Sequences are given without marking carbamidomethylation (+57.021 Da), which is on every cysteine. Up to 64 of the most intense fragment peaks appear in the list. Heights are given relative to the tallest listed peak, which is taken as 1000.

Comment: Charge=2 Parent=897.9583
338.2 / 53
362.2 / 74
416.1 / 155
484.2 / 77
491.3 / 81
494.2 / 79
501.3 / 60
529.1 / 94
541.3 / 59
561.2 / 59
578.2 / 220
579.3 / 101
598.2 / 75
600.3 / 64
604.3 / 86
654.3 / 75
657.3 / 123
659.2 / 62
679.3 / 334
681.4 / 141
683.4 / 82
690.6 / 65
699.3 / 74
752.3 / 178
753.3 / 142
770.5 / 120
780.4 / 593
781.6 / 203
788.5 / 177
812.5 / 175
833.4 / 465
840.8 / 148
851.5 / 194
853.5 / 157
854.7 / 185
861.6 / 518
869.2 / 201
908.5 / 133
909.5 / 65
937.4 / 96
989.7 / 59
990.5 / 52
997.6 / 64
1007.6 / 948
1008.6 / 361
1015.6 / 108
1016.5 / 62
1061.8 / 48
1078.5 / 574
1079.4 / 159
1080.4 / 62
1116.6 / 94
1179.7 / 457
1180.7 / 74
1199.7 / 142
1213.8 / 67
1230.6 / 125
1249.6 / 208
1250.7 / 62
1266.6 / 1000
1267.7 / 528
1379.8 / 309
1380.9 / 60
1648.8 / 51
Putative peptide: LSSQISTAVQTTSENTK - 50%; else LSSQLSTAVQTTSENTK - 50%
These differ only by I and L, which have the same mass.
Precursor neutral mass: 1793.902 Da
What each peak is (top candidate): y3 = 362.2, b4 = 416.1, y4 = 491.3, a5 = 501.3, b5 = 529.1, y5-NH3 = 561.2, y5 = 578.2, y5 13C = 579.3, b6-H2O = 598.2, y6 = 679.3, y13-H2O^2+ = 681.4, y13^2+ = 690.6, b7-H2O = 699.3, b8-H2O = 770.5, y7 = 780.4, b8 = 788.5, y8 = 908.5, y8 13C = 909.5, b10-H2O = 997.6, y9 = 1007.6, y9 13C = 1008.6, b10 = 1015.6, b10 13C = 1016.5, y10 = 1078.5, y10 13C = 1079.4, b11 = 1116.6, y11 = 1179.7, y11 13C = 1180.7, b12-H2O = 1199.7, y12-NH3 = 1249.6, y12-NH3 13C = 1250.7, y12 = 1266.6, y12 13C = 1267.7, y13 = 1379.8, y13 13C = 1380.9, b16 = 1648.8

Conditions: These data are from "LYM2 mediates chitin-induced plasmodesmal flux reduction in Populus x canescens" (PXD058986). The material is from Populus tremula x Populus alba. Recorded for this sample: strain: INRA 717-1B4; material: leaf; extract: chitin bead affinity pull-down, SDS-PAGE gel slice in-gel tryptic digest. Enzyme used for proteolysis: trypsin. MS used: LTQ Orbitrap Velos. Fragment masses are of low resolution, good to about 0.5 m/z.